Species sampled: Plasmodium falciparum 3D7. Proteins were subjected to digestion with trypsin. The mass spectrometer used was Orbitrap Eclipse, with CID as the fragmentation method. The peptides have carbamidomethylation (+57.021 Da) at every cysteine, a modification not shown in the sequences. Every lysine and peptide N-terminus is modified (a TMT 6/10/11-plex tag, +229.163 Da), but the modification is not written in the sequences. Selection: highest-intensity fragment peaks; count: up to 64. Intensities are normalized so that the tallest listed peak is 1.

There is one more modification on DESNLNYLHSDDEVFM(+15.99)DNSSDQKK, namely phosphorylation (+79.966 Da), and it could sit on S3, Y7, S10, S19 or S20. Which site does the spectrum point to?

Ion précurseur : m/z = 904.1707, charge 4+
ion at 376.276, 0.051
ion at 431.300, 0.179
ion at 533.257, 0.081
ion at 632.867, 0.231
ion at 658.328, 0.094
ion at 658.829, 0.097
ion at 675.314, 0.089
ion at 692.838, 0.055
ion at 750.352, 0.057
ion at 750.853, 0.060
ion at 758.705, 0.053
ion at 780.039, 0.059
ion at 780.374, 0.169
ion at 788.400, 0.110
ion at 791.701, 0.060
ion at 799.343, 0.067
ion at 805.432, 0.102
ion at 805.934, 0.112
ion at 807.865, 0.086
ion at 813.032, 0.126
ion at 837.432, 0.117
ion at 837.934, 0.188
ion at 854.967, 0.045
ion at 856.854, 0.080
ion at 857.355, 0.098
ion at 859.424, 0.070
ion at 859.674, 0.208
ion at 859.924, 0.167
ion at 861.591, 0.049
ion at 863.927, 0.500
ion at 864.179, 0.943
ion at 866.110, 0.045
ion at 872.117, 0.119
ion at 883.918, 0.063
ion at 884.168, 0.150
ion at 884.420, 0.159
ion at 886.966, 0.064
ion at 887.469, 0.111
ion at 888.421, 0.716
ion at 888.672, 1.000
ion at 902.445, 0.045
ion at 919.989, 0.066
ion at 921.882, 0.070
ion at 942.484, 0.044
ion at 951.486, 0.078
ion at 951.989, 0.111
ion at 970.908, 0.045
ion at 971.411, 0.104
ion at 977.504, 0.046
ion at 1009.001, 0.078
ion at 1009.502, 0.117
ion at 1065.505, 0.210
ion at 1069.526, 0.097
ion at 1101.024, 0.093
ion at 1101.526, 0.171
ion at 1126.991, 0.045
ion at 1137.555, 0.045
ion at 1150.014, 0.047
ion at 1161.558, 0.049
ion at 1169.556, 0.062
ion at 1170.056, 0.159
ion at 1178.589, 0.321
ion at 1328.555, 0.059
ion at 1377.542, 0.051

A fit to b9²⁺ at 658.328, b7 at 1065.505 and b8 at 1178.589 is obtained with S10 and not with Y7. With the modification on S10 there is a fit to b5 at 788.400, b7 at 1065.505 and b8 at 1178.589; with it on S3 there is not. Checked against y7²⁺ at 632.867, y10²⁺ at 837.432 and b12²⁺ at 856.854: S10 fits, no fit for S19. With the modification at S10, the peptide reads DESNLNYLHS(+79.97)DDEVFM(+15.99)DNSSDQKK.

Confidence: 99%
Fragment assignments: 376.276 y1, 861.591 y3, 431.300 y3²⁺, 632.867 y7²⁺, 837.432 y10²⁺, 886.966 y11²⁺, 951.486 y12²⁺, 1009.001 y13²⁺, 1150.014 y15²⁺, 675.314 b4, 788.400 b5, 902.445 b6, 1065.505 b7, 1178.589 b8, 658.328 b9²⁺, 799.343 b11²⁺, 856.854 b12²⁺, 970.908 b14²⁺, 805.432 y10-CH4SO²⁺, 854.967 y11-CH4SO²⁺, 942.484 y12-H2O²⁺, 1101.024 y15-H3PO4²⁺, 1169.556 y16-H3PO4²⁺, 1161.558 b8-NH3, 692.838 b10-H3PO4²⁺, 750.352 b11-H3PO4²⁺, 807.865 b12-H3PO4²⁺, 658.829 b9²⁺ isotope, 750.853 b11-H3PO4²⁺ isotope, 805.934 y10-CH4SO²⁺ isotope, 837.934 y10²⁺ isotope, 857.355 b12²⁺ isotope, 887.469 y11²⁺ isotope, 951.989 y12²⁺ isotope, 971.411 b14²⁺ isotope, 1009.502 y13²⁺ isotope, 1101.526 y15-H3PO4²⁺ isotope, 1170.056 y16-H3PO4²⁺ isotope